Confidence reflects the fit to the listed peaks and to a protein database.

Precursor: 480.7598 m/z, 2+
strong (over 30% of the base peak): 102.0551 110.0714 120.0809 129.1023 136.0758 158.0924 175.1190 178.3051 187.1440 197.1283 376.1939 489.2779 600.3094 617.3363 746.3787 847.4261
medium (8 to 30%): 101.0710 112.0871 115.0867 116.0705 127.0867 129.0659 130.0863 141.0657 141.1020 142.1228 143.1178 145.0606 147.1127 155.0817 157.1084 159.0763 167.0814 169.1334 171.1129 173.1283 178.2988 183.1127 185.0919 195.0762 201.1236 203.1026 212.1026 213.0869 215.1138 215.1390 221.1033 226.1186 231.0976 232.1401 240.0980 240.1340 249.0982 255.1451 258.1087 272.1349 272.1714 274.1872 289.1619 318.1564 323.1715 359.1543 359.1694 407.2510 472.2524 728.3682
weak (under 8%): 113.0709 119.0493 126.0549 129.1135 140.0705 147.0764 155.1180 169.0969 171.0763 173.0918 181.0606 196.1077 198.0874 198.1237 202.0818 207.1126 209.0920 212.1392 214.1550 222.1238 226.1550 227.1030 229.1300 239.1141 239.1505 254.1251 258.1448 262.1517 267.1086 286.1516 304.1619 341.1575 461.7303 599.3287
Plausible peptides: {"ITEQLSGGR": 0.99}
PTMs: none; Formula: C39H69N13O15; Monoisotopic mass: 959.5036 Da; Precursor mass error: +1.5 ppm; Backbone bonds with an ion: 8 of 8; Observed mass: 959.505 Da
Ion assignments: 101.0710: Q immonium | 102.0551: E immonium | 112.0871: R-NH3 immonium | 129.1135: R immonium | 157.1084: y1-H2O | 158.0924: y1-NH3 | 175.1190: y1 | 187.1440: a2 | 197.1283: b2-H2O | 202.0818: internal-SGG | 215.1138: y2-NH3 | 215.1390: b2 | 232.1401: y2 | 240.1340: internal-LSG-H2O | 258.1448: internal-LSG | 272.1349: y3-NH3 | 289.1619: y3 | 359.1543: internal-TEQ | 359.1694: y4-NH3 | 376.1939: y4 | 489.2779: y5 | 599.3287: y6-H2O | 600.3094: y6-NH3 | 617.3363: y6 | 728.3682: y7-H2O | 746.3787: y7 | 847.4261: y8

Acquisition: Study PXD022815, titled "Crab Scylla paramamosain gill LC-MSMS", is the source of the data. The sample was taken from Scylla paramamosain. The digesting enzyme was trypsin. Instrument and fragmentation method: Orbitrap Fusion Lumos, HCD.